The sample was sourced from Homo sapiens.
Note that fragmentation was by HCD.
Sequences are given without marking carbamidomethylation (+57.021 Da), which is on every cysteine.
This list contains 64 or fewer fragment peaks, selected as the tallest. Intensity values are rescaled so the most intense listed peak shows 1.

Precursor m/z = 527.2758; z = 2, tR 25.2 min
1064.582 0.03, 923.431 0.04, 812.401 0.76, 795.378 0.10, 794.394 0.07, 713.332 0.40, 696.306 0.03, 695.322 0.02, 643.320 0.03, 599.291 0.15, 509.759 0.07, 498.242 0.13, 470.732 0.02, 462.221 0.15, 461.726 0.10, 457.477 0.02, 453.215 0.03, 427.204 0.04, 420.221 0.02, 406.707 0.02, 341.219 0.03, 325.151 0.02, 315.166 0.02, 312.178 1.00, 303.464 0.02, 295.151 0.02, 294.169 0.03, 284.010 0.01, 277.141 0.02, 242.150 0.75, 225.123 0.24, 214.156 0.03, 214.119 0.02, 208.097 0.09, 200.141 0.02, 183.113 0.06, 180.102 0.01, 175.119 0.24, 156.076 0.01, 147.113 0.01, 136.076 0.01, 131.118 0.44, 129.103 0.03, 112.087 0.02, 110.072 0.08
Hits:
#1 LQVNTADHR (confidence 99%)
Monoisotopic mass: 1052.5363 Da
Precursor error: +0.7 ppm
Cleavages seen: 8 of 8
Species: Homo sapiens
Measured neutral mass: 1052.537 Da
Peak assignments: 175.119 = y1 | 312.178 = y2 | 427.204 = y3 | 498.242 = y4 | 599.291 = y5 | 713.332 = y6 | 812.401 = y7 | 406.707 = y7^2 | 470.732 = y8^2 | 242.150 = b2 | 341.219 = b3 | 294.169 = y2-H2O | 295.151 = y2-NH3 | 695.322 = y6-H2O | 696.306 = y6-NH3 | 794.394 = y7-H2O | 795.378 = y7-NH3 | 923.431 = y8-NH3 | 461.726 = y8-H2O^2 | 462.221 = y8-NH3^2 | 225.123 = b2-NH3 | 214.156 = a2 | 214.119 = int VN | 315.166 = int VNT | 110.072 = imm. H | 112.087 = imm. R-NH3